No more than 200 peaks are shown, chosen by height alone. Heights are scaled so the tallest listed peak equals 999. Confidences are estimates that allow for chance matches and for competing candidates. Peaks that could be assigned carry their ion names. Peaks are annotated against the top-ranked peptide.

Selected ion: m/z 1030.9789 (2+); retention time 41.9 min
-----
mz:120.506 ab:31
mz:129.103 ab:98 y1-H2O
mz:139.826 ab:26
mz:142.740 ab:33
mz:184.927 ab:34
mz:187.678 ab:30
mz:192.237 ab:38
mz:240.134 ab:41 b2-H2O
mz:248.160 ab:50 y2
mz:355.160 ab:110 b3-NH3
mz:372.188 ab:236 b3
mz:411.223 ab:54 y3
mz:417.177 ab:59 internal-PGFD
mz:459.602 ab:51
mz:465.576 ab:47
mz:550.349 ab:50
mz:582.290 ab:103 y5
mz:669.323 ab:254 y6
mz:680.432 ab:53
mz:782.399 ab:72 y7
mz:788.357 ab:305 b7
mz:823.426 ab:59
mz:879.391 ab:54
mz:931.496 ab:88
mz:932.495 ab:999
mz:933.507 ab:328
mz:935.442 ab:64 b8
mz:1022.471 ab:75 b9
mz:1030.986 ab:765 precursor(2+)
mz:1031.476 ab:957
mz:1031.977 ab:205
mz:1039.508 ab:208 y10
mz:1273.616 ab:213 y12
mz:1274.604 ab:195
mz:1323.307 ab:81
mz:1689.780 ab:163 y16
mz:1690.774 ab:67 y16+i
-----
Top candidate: KENPGFDFSGAEISGNYTK - very high
Mods: none
Chemical formula: C91H133N23O32
Calculated monoisotopic mass: 2059.9487 Da
Error: -2.6 ppm
Share of listed intensity explained: 47%
Cleavages seen: 9 of 18
Protein match: NudC domain-containing protein 2 (NUDCD2, Q8WVJ2)
Position in protein: 129-147
Observed mass: 2059.943 Da

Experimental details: Sampled organism(s): Homo sapiens. How were the ions fragmented? By HCD.